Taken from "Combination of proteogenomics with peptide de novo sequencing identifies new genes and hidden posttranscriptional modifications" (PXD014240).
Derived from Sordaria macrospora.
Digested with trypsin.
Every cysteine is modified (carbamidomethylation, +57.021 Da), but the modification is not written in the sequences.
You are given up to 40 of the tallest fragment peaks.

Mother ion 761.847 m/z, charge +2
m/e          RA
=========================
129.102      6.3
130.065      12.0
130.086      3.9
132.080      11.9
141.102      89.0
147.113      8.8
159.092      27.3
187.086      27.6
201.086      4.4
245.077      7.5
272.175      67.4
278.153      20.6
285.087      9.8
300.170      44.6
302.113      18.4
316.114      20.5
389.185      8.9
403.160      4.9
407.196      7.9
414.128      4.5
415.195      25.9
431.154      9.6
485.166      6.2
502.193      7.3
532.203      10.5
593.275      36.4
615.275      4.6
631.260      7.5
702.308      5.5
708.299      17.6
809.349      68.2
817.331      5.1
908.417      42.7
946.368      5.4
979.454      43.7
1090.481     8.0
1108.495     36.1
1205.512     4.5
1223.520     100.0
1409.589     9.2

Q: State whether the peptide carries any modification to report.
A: Negative.

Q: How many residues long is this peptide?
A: Residue count: 12.

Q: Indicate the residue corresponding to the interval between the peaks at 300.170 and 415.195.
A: Gap: 115.025 | Match: aspartate (D) | Residue mass: 115.027

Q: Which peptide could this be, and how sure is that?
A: LWDEAVTDWEMK, 99%

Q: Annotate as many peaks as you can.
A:
147.113: y1
278.153: y2
407.196: y3
593.275: y4
708.299: y5
809.349: y6
908.417: y7
979.454: y8
1108.495: y9
1223.520: y10
1409.589: y11
300.170: b2
415.195: b3
615.275: b5
129.102: y1-H2O
130.086: y1-NH3
389.185: y3-H2O
1090.481: y9-H2O
1205.512: y10-H2O
272.175: a2
201.086: int. EA
245.077: int. DE
302.113: int. WD
316.114: int. DEA
403.160: int. TDW
431.154: int. WDE
502.193: int. WDEA
532.203: int. TDWE
159.092: immonium W

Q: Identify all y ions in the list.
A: y1, y2, y3, y4, y5, y6, y7, y8, y9, y10 and y11.

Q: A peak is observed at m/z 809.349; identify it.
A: The ion y6 accounts for m/z 809.349: the last 6 residues (TDWEMK), charge 1+.

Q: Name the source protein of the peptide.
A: Glutamine synthetase (SMACR_05987, A0A8S8ZW67), residues 446 to 457.